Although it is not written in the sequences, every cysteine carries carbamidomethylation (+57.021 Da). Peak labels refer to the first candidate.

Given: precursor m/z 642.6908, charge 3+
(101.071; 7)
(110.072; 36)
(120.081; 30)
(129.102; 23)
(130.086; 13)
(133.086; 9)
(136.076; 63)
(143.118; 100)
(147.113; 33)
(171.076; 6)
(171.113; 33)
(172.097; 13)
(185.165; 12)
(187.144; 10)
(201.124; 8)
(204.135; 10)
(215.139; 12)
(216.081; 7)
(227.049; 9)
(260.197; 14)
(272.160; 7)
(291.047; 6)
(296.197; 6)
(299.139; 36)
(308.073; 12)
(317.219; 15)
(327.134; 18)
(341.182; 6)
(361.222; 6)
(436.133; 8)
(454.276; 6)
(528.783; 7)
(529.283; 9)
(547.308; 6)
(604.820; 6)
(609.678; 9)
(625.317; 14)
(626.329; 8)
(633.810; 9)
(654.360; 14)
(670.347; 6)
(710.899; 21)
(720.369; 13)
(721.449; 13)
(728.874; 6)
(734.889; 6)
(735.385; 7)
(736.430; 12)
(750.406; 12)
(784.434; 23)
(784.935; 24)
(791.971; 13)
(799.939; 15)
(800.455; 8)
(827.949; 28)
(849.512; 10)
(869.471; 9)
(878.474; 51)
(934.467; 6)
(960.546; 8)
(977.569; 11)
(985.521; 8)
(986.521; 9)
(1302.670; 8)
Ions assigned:
ion	m/z
y1	147.11
y2	204.14
y3	317.22
y4	454.28
y7++	361.22
y10++	547.31
y11++	604.82
y12++	654.36
y13++	710.90
y14++	784.43
y15++	827.95
y16++	878.47
b2	171.11
b3	272.16
b12	1302.67
y1-H2O	129.10
y1-NH3	130.09
y16-H2O++	869.47
b4-H2O	341.18
a2	143.12
internal IT-CO	187.14
internal IT	215.14
imm. H	110.07
imm. F	120.08
y14++ isotope	784.94
Peptide call: GITSFLVDRDTPGLHIGK
P(correct): 90%
Alternative assignments: -
PTMs: none
Species: Homo sapiens
Precursor neutral mass: 1925.051 Da
Residues whose order the peaks leave open: G1-I2, R9-T11, G13-L14

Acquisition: The biological source of the sample is Homo sapiens. Sample conditions: method: Q Exactive, LC-MS/MS. The proteins had been digested by trypsin. Fragmentation used: HCD.